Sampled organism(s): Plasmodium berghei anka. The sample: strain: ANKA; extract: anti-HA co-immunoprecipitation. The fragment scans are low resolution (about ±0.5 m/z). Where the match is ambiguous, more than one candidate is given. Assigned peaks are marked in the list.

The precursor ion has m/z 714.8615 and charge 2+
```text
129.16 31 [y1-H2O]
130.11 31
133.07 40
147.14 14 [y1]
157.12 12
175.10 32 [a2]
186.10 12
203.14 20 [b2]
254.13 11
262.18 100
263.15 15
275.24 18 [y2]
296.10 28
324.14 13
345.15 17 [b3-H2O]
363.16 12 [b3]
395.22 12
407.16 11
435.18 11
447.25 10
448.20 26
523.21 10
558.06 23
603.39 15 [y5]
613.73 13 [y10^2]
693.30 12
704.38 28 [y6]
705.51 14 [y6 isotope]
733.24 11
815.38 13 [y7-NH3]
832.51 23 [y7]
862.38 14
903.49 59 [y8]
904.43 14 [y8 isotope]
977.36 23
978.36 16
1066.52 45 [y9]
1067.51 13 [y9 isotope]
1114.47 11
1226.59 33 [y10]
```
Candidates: {"TTC[+57.0215]YAQTSQIKK": "very high"}
Formula: C60H101N17O21S
Theoretical neutral mass: 1427.7079 Da
Cleavages seen: 8 of 11
Precursor neutral mass: 1427.708 Da